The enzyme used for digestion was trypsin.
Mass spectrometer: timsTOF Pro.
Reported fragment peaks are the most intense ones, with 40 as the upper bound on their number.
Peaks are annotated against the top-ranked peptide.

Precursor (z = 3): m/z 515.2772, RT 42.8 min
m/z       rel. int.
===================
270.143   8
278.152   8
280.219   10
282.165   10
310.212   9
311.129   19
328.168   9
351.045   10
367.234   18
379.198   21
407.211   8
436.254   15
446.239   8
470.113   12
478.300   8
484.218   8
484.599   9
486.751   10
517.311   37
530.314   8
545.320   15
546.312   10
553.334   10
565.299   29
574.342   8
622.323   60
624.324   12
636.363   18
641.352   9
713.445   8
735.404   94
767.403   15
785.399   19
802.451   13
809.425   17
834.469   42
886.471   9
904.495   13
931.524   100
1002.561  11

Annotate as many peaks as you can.
- y(2), 278.152
- internal PVL, 310.212
- internal PVLG, 367.234
- y(3), 379.198
- internal YGKP, 446.239
- y(10)^2+, 530.314
- internal PVLGSV, 553.334
- y(5), 565.299
- y(6), 622.323
- y(7), 735.404
- b(7), 809.425
- y(8), 834.469
- b(8)-18, 904.495
- y(9), 931.524

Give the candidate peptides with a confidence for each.
- YTYGKPVLGSVTMK	99%